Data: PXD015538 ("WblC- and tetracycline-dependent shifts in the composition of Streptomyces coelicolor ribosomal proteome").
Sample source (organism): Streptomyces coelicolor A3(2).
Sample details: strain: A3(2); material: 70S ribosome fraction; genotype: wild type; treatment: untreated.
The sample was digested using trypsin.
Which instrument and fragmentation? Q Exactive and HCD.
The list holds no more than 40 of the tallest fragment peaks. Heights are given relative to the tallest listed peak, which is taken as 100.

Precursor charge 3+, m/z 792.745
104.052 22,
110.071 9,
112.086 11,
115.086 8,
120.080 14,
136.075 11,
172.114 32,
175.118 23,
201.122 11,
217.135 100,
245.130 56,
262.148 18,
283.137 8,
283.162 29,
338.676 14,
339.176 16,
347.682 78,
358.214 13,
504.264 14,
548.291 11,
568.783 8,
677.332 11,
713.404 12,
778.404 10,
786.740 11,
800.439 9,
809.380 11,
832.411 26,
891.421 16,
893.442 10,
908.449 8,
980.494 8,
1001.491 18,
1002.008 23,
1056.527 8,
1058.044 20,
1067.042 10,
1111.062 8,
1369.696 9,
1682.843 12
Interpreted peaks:
y1 +R 175.12
y2 +S 262.15
y4 2+ +FR 283.16
y5 2+ +E 347.68
y6 +D 809.38
y7 +V 908.45
y8 2+ +V 504.26
y9 2+ +E 568.78
y14 2+ 832.41
b2 +ML 245.13
b3 +I 358.21
b6 +AQR 713.40
b12 1369.70
b18 2+ 1058.04
y4-NH3 548.29
y5-NH3 677.33
y5-H2O 2+ 338.68
y7-NH3 891.42
y17-NH3 2+ 1001.49
a2 217.14
parent-H2O 3+ 786.74
int. SL 201.12
immonium M 104.05
immonium R-NH3 112.09
immonium F 120.08
Leading candidate: MLIAQRPSLTEEVVDEFRSR 99%
Formula: C102H170N30O33S
Theoretical neutral mass: 2375.2267 Da
Explained intensity: 76%
Bond coverage: 11 of 19
Protein: DNA-directed RNA polymerase subunit alpha (rpoA, P60312)
Taxon: Streptomyces coelicolor
Residues the ladder does not order: M1-L2, A4-R6, P7-E11, F17-R18